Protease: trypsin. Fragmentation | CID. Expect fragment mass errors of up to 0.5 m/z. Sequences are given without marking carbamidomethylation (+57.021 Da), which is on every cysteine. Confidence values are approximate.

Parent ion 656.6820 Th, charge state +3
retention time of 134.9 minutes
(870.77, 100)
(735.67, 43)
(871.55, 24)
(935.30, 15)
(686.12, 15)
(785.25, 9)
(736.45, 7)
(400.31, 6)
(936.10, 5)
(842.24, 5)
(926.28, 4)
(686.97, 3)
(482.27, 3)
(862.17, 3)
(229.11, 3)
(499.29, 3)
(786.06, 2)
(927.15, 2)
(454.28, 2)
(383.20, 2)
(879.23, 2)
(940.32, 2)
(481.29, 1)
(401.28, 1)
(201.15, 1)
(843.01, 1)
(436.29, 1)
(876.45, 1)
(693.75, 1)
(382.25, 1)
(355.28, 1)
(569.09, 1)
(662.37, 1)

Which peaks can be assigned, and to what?
y_11++ (686.12) | y_12++ +V (735.67) | y_14++ +NV (842.24) | y_15++ +G (870.77) | y_16++ +E (935.30) | b_2 +VE (229.11) | b_5 +GNV (499.29) | b_5-NH3 (482.27) | y_13++ or b_14++ (785.25)

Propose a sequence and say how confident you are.
* VEGNVVFSFLDVFDPRK, 99%